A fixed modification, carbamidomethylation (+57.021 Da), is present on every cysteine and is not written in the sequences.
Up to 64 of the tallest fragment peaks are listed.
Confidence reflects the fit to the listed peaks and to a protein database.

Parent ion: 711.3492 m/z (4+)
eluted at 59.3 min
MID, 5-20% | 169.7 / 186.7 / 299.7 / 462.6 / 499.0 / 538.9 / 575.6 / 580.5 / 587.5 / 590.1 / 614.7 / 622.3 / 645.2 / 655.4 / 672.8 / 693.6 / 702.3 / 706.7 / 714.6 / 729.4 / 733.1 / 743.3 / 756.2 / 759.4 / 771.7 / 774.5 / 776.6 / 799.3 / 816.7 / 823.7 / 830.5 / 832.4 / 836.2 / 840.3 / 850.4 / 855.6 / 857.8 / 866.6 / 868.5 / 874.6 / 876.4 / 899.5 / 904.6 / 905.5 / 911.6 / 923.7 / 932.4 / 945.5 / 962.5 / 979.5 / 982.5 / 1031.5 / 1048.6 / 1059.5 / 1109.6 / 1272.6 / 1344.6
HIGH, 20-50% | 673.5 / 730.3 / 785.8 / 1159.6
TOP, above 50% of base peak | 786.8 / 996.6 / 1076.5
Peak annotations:
m/z 899.5: y7
m/z 996.6: y8 +P
m/z 499.0: y8(2+)
m/z 1159.6: y9 +Y
m/z 580.5: y9(2+)
m/z 1344.6: y11 +GK
m/z 672.8: y11(2+)
m/z 729.4: y12(2+) +L
m/z 904.6: y23(3+)
m/z 645.2: b5
m/z 962.5: b8 +MEG
m/z 1076.5: b9 +N
m/z 538.9: b9(2+)
m/z 587.5: b10(2+) +P
m/z 1272.6: b11 +V
m/z 693.6: b12(2+) +I
m/z 979.5: y8-NH3
m/z 759.4: b6-NH3
m/z 945.5: b8-NH3
m/z 1059.5: b9-NH3
m/z 1048.6: a9
m/z 785.8: y13(2+) or y20(3+)
Hits:
1. MDEIRMEGNPVILGKYPNAYMCLK (99%)
Molecular formula: C124H200N32O36S4
Matched intensity: 50%
Bond coverage: 11 of 23
Taxon: Pogona vitticeps
Neutral mass: 2841.368 Da

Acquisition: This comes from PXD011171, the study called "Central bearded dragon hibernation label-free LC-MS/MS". This one is from Pogona vitticeps. Digestion of the proteins employed trypsin. Acquisition instrument: Orbitrap Fusion Lumos. Expect fragment mass errors of up to 0.5 m/z.